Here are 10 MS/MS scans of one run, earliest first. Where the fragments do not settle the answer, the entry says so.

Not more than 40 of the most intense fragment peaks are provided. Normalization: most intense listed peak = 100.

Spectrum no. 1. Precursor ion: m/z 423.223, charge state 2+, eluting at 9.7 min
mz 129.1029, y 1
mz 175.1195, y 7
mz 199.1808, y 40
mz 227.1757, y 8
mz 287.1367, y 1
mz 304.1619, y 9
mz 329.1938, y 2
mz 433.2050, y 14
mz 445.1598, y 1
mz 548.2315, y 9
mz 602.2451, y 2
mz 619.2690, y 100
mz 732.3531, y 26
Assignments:
ion	m/z
y1	175.1195
y2	304.1619
y3	433.2050
y4	548.2315
y5	619.2690
y6	732.3531
b2	227.1757
y2-NH3	287.1367
y5-NH3	602.2451
a2	199.1808
ADEE internal	445.1598
Best match: IIADEER - 99%
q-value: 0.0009 | Protein match: Large ribosomal subunit protein uL18 (rpl18, Q6LXD4) | Residues: 136-142 | Species: Methanococcus maripaludis | Precursor neutral mass: 844.431 Da

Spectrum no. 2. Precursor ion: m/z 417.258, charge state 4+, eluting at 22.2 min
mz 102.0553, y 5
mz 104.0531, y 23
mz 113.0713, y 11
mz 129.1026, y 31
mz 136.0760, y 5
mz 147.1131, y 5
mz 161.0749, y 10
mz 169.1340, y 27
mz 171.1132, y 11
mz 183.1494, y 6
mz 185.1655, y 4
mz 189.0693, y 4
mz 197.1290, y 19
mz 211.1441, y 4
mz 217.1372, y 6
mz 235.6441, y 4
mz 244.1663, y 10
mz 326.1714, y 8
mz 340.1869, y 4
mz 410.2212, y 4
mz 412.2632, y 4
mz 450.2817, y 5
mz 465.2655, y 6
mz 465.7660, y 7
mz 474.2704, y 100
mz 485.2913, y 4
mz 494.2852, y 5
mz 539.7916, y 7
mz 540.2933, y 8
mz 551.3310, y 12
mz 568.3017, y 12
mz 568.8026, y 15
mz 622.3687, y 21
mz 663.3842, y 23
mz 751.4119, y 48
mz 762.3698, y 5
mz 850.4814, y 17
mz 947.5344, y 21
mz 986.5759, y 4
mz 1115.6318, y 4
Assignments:
ion	m/z
y1	147.1131
y7²⁺	412.2632
y8	986.5759
y9	1115.6318
y11²⁺	663.3842
y12³⁺	485.2913
y1-H2O	129.1026
b4-NH3²⁺	211.1441
a2	185.1655
immonium E	102.0553
immonium Y	136.0760
Best match: IVKPLEYGLQHLKK - 45% or LVKPLEYGLQHLKK - 45%
Precursor neutral mass: 1665.003 Da
Likely interfering peptide: IGMPVEATFRK [z=3] - b2 171.1132, y3 450.2817, y4 551.3310, y5 622.3687, y6 751.4119, y7 850.4814, y8 947.5344

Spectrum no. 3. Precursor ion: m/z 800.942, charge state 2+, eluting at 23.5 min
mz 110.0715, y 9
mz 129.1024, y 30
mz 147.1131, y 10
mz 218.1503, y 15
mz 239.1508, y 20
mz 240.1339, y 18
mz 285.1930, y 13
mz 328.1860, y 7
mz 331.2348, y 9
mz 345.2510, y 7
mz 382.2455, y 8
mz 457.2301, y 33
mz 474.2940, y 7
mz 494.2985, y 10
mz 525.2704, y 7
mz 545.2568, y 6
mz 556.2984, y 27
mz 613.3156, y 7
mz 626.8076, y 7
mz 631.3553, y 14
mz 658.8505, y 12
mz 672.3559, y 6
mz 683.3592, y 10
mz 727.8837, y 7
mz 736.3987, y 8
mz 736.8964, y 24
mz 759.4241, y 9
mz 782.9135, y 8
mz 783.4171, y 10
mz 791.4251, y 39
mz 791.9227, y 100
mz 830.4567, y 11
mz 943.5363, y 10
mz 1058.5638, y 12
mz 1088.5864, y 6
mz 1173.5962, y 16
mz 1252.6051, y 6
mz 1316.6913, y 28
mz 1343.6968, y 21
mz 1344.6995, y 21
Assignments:
ion	m/z
y1	147.1131
y9	1088.5864
y11	1316.6913
y11²⁺	658.8505
y13²⁺	736.8964
b3	285.1930
b4	382.2455
b13²⁺	727.8837
y1-H2O	129.1024
IVD internal	328.1860
EIVD internal	457.2301
Best match: KGVPMSEIVDIERK - 90%
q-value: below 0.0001 | Protein match: 2-phospho-L-lactate transferase (cofD, Q6M067) | Residues: 107-120 | Species: Methanococcus maripaludis | Precursor neutral mass: 1599.869 Da

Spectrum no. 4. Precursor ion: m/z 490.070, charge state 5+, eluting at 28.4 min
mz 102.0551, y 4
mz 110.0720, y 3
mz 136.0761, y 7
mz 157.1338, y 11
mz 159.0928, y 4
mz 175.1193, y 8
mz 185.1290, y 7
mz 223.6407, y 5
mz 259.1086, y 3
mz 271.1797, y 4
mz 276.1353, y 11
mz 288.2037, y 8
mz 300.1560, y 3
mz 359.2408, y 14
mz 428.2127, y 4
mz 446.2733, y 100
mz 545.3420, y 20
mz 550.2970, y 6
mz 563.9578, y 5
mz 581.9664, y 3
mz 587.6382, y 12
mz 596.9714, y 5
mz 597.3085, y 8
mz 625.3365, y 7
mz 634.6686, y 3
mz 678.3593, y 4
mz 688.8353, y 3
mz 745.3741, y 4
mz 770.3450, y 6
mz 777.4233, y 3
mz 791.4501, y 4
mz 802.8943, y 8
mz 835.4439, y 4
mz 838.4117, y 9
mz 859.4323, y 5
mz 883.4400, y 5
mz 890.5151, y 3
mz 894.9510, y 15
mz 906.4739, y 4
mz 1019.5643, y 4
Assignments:
ion	m/z
y1	175.1193
y2	288.2037
y3	359.2408
y4	446.2733
y4²⁺	223.6407
y5	545.3420
b2	185.1290
b3	300.1560
b5	550.2970
b7	791.4501
b8	890.5151
b9	1019.5643
b15²⁺	894.9510
b15³⁺	596.9714
b16³⁺	634.6686
y2-NH3	271.1797
a2	157.1338
PHKDYE internal	770.3450
immonium E	102.0551
immonium H	110.0720
immonium Y	136.0761
b15³⁺+i	597.3085
Best match: LADIHLQVEPHKDYELVSALR - 99%
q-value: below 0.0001 | Protein match: Tungsten-containing formylmethanofuran dehydrogenase 2 subunit B (fwdB, Q6LWL8) | Residues: 197-217 | Species: Methanococcus maripaludis | Precursor neutral mass: 2445.314 Da

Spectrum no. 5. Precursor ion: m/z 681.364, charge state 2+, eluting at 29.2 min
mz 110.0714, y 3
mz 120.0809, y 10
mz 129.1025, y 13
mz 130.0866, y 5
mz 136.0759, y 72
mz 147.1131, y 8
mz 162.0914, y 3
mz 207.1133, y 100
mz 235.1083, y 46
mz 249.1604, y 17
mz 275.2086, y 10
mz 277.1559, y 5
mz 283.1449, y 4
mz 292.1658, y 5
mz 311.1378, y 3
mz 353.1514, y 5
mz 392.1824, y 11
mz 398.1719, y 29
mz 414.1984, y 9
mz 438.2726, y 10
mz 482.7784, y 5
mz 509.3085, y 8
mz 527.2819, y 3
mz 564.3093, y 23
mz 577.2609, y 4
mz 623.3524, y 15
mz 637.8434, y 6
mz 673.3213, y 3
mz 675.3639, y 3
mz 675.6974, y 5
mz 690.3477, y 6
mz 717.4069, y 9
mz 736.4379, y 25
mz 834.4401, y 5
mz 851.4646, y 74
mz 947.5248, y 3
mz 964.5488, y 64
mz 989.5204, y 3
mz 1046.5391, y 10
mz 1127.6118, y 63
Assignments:
ion	m/z
y1	147.1131
y2	275.2086
y3	438.2726
y4	509.3085
y5	623.3524
y6	736.4379
y7	851.4646
y8	964.5488
y8²⁺	482.7784
y9	1127.6118
y9²⁺	564.3093
y10²⁺	637.8434
b2	235.1083
b3	398.1719
y1-H2O	129.1025
y1-NH3	130.0866
y7-NH3	834.4401
y8-NH3	947.5248
a2	207.1133
YL-CO internal	249.1604
YL internal	277.1559
FY-CO internal	283.1449
YK internal	292.1658
FY internal	311.1378
YLD internal	392.1824
DLNA internal	414.1984
immonium F	120.0809
immonium Y	136.0759
Best match: SFYLDLNAYKK - 99%
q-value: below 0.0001 | Protein match: Aspartate aminotransferase (aspC, Q6M080) | Residues: 222-232 | Species: Methanococcus maripaludis | Precursor neutral mass: 1360.713 Da

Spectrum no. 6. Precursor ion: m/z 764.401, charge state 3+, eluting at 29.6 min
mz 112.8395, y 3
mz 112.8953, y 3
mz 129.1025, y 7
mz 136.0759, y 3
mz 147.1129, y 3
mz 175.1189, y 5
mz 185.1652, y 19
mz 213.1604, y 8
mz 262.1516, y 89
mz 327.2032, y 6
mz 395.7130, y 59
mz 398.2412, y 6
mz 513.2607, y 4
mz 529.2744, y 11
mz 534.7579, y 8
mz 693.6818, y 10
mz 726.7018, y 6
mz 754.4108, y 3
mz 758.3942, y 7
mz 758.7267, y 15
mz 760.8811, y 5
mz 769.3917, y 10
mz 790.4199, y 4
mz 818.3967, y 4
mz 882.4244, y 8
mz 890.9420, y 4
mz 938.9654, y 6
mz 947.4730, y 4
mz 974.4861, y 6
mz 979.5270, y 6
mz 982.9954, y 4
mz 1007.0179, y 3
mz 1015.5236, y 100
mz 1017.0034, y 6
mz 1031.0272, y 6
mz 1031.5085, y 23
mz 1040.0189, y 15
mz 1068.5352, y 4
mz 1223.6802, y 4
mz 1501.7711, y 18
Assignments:
ion	m/z
y1	175.1189
y2	262.1516
y7	790.4199
y7²⁺	395.7130
y9²⁺	534.7579
y13²⁺	769.3917
y15²⁺	890.9420
y16²⁺	947.4730
y17²⁺	982.9954
y18²⁺	1040.0189
y18³⁺	693.6818
y19³⁺	726.7018
b2	213.1604
b3	327.2032
b4	398.2412
b7	754.4108
b11	1223.6802
b13	1501.7711
b18²⁺	1015.5236
y13-NH3²⁺	760.8811
y14-NH3²⁺	818.3967
y15-NH3²⁺	882.4244
y16-NH3²⁺	938.9654
y17-NH3²⁺	974.4861
y18-NH3²⁺	1031.5085
b18-NH3²⁺	1007.0179
a2	185.1652
parent-H2O³⁺	758.3942
parent-NH3³⁺	758.7267
immonium Y	136.0759
Best match: LVNALQDIRAEYDGTVRDSR - 90%
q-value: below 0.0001 | Protein match: DNA-directed RNA polymerase subunit Rpo1N (rpoA1, Q6LXI8) | Residues: 831-850 | Species: Methanococcus maripaludis | Precursor neutral mass: 2290.181 Da

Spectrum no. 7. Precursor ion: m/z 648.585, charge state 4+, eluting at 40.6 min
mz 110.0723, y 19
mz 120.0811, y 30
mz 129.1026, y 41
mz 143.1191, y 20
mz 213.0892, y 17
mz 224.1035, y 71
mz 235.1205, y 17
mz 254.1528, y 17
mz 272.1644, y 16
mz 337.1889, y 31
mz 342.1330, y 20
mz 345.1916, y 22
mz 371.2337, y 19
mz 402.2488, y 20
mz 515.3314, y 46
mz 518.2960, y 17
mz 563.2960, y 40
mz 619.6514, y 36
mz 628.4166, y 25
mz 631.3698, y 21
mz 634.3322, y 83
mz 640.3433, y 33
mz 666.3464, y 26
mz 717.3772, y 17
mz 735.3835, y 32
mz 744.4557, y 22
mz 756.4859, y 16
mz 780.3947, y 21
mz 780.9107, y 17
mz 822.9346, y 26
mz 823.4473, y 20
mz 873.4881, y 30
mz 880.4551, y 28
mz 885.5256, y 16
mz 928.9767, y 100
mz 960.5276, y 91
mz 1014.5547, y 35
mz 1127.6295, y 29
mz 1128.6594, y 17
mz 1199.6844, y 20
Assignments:
ion	m/z
y3	402.2488
y4	515.3314
y5	628.4166
y6	756.4859
y7	885.5256
y8	1014.5547
y9	1127.6295
y13²⁺	822.9346
y14²⁺	880.4551
y15²⁺	928.9767
y15³⁺	619.6514
b2	235.1205
b5	563.2960
b6	634.3322
b7	735.3835
b7-H2O	717.3772
b14-H2O²⁺	780.3947
PD internal	213.0892
PDE internal	342.1330
immonium H	110.0723
Best match: HPITNATPDEMEKIEEQLLNLR - 99%
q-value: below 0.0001 | Protein match: Probable tRNA sulfurtransferase (thiI, Q6LXJ6) | Residues: 354-375 | Species: Methanococcus maripaludis | Precursor neutral mass: 2590.311 Da

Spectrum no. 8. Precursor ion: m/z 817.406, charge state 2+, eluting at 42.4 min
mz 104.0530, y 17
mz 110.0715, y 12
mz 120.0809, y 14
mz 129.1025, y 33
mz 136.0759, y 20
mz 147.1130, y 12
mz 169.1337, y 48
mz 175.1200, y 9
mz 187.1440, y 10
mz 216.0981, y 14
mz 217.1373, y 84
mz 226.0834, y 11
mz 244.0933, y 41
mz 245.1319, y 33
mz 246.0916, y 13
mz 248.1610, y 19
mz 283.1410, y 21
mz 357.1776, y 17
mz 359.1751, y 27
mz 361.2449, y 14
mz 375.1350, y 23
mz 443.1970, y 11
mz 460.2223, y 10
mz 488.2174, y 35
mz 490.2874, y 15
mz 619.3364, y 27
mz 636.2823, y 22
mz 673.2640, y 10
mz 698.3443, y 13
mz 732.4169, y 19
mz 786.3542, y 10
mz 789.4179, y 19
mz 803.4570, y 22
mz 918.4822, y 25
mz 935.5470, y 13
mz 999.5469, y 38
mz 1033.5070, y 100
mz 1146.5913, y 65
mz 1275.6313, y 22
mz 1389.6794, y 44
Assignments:
ion	m/z
y1	147.1130
y2	248.1610
y3	361.2449
y4	490.2874
y5	619.3364
y6	732.4169
y7	803.4570
y8	918.4822
y9	1033.5070
y10	1146.5913
y11	1275.6313
y12	1389.6794
b2	245.1319
b3	359.1751
b4	488.2174
y1-H2O	129.1025
a2	217.1373
a4	460.2223
NE-CO internal	216.0981
NE-H2O internal	226.0834
NE internal	244.0933
MN internal	246.0916
NEI internal	357.1776
MNE internal	375.1350
immonium M	104.0530
Best match: IMNEIDDAIEEITK - 99%
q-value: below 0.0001 | Protein match: Methyl-accepting chemotaxis protein (MCP) (MMP0929, Q6LYQ9) | Residues: 451-464 | Species: Methanococcus maripaludis | Precursor neutral mass: 1632.797 Da

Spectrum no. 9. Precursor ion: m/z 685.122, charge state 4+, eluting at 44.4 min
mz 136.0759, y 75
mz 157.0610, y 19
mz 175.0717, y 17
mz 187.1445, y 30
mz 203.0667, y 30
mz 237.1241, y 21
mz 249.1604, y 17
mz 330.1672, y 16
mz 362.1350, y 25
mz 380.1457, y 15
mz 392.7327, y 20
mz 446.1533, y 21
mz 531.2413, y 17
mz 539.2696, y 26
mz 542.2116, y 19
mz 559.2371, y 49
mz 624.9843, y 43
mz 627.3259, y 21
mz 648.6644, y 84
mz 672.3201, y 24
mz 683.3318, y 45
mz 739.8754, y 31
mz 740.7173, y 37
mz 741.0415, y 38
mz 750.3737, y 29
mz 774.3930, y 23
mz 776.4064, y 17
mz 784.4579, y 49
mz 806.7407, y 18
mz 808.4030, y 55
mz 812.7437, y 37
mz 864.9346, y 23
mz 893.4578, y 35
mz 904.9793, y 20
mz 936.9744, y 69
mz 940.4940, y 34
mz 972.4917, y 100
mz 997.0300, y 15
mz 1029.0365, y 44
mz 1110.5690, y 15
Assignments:
ion	m/z
y7	784.4579
y7²⁺	392.7327
b13²⁺	750.3737
Best match: KLLDETGHDETLFPMLIPENLLAK - 60%
Precursor neutral mass: 2736.459 Da

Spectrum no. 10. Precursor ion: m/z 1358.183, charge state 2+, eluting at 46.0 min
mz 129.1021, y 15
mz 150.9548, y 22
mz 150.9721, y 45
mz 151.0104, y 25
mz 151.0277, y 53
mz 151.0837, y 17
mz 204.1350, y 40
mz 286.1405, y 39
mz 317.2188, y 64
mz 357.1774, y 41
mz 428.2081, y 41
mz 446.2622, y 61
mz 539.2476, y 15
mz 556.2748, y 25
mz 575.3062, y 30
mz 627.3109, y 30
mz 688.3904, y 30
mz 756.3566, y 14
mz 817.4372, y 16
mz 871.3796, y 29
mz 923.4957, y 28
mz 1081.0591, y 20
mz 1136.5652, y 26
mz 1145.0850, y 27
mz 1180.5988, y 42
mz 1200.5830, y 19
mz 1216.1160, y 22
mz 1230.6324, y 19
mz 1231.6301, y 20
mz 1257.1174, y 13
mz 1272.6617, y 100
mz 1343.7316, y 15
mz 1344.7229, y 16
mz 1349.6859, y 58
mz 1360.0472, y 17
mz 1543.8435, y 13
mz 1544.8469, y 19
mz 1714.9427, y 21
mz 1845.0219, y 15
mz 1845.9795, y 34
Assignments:
ion	m/z
y2	204.1350
y3	317.2188
y4	446.2622
y5	575.3062
y6	688.3904
y7	817.4372
y10	1230.6324
y11	1343.7316
y13	1543.8435
b3	286.1405
b4	357.1774
b6	556.2748
b7	627.3109
b8	756.3566
b9	871.3796
y1-H2O	129.1021
b6-NH3	539.2476
parent-NH3²⁺	1349.6859
y10+i	1231.6301
y13+i	1544.8469
Best match: GDLAAQAEDMGLTVIRQEELEELGK - 99%
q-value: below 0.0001 | Protein match: Large ribosomal subunit protein uL1 (rpl1, Q6M0L0) | Residues: 66-90 | Species: Methanococcus maripaludis | Precursor neutral mass: 2714.351 Da

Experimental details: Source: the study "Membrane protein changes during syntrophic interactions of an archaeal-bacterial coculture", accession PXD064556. The study covers Nitratidesulfovibrio vulgaris str. Hildenborough and Methanococcus maripaludis S2. Sample details: treatment: monoculture; material: whole cells; medium: CCMA medium, anaerobic, 37 °C; time: stationary phase. Digestion of the proteins employed trypsin. Peptides were fragmented with HCD and the spectra were recorded on Orbitrap Exploris 480.